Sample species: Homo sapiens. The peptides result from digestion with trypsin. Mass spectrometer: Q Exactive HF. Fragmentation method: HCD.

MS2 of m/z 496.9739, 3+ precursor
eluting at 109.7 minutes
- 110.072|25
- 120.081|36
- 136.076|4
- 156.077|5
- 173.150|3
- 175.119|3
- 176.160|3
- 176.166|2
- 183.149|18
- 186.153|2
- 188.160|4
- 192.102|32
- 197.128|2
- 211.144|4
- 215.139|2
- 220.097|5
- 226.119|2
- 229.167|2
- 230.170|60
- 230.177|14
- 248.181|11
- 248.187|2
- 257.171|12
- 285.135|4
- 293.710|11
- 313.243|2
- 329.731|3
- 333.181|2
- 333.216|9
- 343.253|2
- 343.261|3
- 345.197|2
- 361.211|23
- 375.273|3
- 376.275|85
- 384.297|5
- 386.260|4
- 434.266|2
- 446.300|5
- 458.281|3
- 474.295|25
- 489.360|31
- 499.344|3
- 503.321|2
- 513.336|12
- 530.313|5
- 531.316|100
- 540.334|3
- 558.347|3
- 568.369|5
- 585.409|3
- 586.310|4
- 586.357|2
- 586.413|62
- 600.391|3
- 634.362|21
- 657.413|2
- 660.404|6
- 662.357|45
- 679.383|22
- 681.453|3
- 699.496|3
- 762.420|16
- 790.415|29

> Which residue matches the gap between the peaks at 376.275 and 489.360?
It works out to 113.085, which fits leucine or isoleucine (L/I) (residue mass 113.084).

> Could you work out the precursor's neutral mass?
M = (m/z − 1.00728) × 3 = 1487.900 Da.

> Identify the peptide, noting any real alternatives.
[TMT6plex]-MLGMQIPIK[TMT6plex]
Estimated confidence: 99%

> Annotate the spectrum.
183.149 → internal IP-28
211.144 → internal IP
230.170 → whole tag
293.710 → y(3)^2+
333.216 → a(1)
361.211 → b(1)
376.275 → y(1)
446.300 → a(2)
474.295 → b(2)
489.360 → y(2)
503.321 → a(3)
531.316 → b(3)
586.413 → y(3)
634.362 → a(4)
662.357 → b(4)
699.496 → y(4)
762.420 → a(5)
790.415 → b(5)

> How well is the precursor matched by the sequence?
theoretical_mz=496.9731; error=+1.7 ppm.